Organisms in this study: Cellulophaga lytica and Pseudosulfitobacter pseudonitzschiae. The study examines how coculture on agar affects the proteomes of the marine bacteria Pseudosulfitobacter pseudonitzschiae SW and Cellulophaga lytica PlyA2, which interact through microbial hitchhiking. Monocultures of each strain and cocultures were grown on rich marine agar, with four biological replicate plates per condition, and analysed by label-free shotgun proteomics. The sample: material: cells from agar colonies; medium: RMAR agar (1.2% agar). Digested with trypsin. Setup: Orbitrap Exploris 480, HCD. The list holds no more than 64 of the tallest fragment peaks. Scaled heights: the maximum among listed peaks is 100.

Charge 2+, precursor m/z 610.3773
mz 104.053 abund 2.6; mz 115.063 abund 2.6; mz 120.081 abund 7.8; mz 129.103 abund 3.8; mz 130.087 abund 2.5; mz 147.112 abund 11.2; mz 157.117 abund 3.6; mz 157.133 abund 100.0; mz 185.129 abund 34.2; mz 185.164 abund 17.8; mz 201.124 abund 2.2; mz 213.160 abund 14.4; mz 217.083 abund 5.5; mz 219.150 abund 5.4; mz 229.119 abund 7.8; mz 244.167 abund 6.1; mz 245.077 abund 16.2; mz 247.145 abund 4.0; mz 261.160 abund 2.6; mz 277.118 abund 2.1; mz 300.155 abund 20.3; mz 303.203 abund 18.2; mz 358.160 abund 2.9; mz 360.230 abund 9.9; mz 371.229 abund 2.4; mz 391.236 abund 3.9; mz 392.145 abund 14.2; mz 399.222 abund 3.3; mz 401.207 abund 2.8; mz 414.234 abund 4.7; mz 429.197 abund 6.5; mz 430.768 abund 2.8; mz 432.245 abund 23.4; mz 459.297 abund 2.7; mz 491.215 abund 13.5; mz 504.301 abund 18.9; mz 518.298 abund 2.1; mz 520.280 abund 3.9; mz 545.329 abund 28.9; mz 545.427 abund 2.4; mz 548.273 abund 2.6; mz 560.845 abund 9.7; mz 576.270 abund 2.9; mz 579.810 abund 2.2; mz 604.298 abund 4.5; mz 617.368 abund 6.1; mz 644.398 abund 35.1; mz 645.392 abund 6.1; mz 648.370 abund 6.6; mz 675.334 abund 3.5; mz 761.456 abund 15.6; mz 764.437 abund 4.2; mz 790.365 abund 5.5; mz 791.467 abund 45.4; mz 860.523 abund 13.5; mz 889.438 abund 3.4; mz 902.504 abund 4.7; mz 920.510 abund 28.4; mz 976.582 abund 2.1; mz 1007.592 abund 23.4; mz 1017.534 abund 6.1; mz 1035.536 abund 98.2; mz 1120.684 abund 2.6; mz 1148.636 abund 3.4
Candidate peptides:
1. VLFVLKEFPK (prob. 99%)
Chemical formula: C62H98N12O13
Calculated monoisotopic mass: 1218.7376 Da
Error: +2.0 ppm
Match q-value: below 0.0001
Ion assignments: imm F (120.081) | y1-H2O (129.103) | y1-NH3 (130.087) | y1 (147.112) | a2 (185.164) | b2 (213.160) | y2 (244.167) | b3 (360.230) | int LKE (371.229) | y3 (391.236) | y7^2 (430.768) | b4 (459.297) | y8^2 (504.301) | int LKEF (518.298) | y4 (520.280) | y9^2 (560.845) | y5 (648.370) | y6 (761.456) | y7 (860.523) | b8 (976.582) | y8 (1007.592) | y9 (1120.684)
Probable co-eluting peptide: ALDEFVIEGVK (2+), giving b2 (185.129) | b3 (300.155) | y3 (303.203) | b4 (429.197) | y4 (432.245) | y5 (545.329) | b5 (576.270) | y6 (644.398) | b6 (675.334) | y7 (791.467) | y8 (920.510) | y9 (1035.536)